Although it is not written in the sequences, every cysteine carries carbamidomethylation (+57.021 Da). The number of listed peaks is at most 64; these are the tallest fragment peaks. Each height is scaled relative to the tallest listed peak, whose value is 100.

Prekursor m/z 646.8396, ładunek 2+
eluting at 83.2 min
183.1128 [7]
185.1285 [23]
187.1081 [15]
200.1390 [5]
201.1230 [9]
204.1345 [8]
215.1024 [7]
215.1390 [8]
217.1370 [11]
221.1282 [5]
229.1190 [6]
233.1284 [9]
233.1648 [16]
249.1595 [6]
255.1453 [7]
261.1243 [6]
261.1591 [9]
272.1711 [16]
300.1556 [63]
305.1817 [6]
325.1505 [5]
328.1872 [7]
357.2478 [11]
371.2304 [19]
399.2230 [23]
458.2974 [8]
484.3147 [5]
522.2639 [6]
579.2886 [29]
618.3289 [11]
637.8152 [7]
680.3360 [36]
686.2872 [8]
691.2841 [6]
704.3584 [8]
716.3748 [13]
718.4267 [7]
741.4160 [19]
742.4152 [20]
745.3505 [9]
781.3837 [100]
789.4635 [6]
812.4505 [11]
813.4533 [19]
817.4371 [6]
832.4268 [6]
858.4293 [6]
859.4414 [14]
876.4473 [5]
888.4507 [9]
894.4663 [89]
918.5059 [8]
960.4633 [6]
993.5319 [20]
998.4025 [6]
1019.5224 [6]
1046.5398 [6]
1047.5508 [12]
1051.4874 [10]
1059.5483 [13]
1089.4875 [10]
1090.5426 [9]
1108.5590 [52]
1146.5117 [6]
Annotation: y7 = 781.38, y8 = 894.47, b3 = 300.16, y10 = 1108.56, y6 = 680.34, y5 = 579.29, b4 = 399.22, b2 = 185.13, y9 = 993.53, a4 = 371.23, y2 = 272.17, int(DV-CO) = 187.11, int(YP-CO) = 233.13, int(ID-CO) = 201.12, y10-H2O = 1090.54, int(LT) = 215.14, int(DV) = 215.10, int(IDV) = 328.19, y2-NH3 = 255.15, int(ID) = 229.12, y4 = 522.26, int(YP) = 261.12, y8-H2O = 876.45
Likeliest peptide: AIDVLTTGSYPR (90%)
Mods: none; Chemical formula: C57H93N15O19; Bond coverage: 8 of 11; Taxon: Homo sapiens; Observed mass: 1291.665 Da

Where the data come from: The sample under study is from Homo sapiens. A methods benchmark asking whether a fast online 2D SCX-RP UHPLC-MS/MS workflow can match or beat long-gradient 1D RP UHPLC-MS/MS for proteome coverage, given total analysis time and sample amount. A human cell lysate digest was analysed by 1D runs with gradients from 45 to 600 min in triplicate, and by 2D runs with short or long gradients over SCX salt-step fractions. Sample details: run type: fraction series; material: cell lysate tryptic digest; method: 2D SCX-RP UHPLC-MS/MS, long gradients; fraction: SCX 20 mM salt step. Peptide fragmentation: HCD.